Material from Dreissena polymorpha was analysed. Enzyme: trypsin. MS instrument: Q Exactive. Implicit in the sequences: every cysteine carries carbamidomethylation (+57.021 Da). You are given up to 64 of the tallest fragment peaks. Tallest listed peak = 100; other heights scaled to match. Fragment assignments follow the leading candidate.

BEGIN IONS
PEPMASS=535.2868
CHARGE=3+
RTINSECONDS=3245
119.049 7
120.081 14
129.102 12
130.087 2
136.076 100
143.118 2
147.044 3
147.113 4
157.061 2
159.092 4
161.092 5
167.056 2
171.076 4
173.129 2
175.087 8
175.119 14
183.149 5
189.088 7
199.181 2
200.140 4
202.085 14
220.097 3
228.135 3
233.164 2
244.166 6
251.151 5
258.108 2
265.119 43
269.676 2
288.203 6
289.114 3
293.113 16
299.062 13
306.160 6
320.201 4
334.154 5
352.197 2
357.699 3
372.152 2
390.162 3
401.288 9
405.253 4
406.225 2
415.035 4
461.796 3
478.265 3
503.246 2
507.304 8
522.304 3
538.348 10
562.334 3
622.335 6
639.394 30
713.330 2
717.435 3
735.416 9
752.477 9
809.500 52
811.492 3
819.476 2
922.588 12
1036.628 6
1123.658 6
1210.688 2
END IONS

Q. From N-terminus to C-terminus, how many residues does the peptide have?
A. Residue count: 14.

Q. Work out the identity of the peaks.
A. [(136.076, "immonium Y"), (161.092, "TS-CO internal"), (171.076, "TS-H2O internal"), (175.119, "y1"), (189.088, "TS internal"), (200.140, "NL-CO internal"), (228.135, "NL internal"), (251.151, "HL internal"), (265.119, "a2"), (269.676, "y4^2+"), (288.203, "y2"), (289.114, "SSN internal"), (293.113, "b2"), (320.201, "y5^2+"), (352.197, "ITH internal"), (390.162, "TSSN internal"), (401.288, "y3"), (405.253, "y7^2+"), (461.796, "y8^2+"), (538.348, "y4"), (562.334, "y10^2+"), (639.394, "y5"), (752.477, "y6"), (809.500, "y7"), (922.588, "y8"), (1036.628, "y9"), (1123.658, "y10"), (1210.688, "y11")]

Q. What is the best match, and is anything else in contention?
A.
1. YETSSNLGITHLIR - 99%

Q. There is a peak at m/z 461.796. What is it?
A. m/z 461.796 = y8^2+; the last 8 residues (LGITHLIR), charge 2+.

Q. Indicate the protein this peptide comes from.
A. Peptidase M16 N-terminal domain-containing protein (DPMN_026817, A0A9D4LU38), residues 70 to 83.

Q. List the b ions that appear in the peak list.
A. b2.

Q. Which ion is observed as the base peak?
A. What appears at m/z 136.076 is immonium Y, namely the immonium ion of tyrosine.